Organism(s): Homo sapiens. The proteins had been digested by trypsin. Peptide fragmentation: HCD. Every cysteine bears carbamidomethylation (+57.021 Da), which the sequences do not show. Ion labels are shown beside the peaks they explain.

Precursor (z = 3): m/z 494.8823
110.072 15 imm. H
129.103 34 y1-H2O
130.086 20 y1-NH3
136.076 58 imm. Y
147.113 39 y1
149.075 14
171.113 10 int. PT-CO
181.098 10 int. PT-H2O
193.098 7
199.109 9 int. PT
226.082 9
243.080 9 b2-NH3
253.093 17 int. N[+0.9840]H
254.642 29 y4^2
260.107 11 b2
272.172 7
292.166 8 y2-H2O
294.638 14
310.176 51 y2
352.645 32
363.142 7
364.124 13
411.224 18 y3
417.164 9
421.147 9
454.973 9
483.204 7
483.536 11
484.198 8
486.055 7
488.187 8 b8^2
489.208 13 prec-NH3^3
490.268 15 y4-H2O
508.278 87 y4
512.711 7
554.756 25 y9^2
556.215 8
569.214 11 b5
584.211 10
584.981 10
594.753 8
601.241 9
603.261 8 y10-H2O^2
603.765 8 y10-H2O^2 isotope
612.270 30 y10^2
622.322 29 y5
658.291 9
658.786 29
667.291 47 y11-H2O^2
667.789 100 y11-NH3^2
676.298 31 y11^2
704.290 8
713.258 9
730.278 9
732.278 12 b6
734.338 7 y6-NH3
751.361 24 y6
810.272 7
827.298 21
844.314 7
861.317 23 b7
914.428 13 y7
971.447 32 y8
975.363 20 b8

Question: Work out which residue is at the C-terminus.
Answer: It is lysine (K).

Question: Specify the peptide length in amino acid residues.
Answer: Residue count: 12.

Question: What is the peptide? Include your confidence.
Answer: MQN[+0.9840]HGYENPTYK - 99%

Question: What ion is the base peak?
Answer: Peak m/z 667.789 -> y11-NH3^2: the last 11 residues (QNHGYENPTYK), charge 2+ after loss of ammonia.

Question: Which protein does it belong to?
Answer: Amyloid beta precursor like protein 2 (APLP2, Q06481), residues 745 to 756.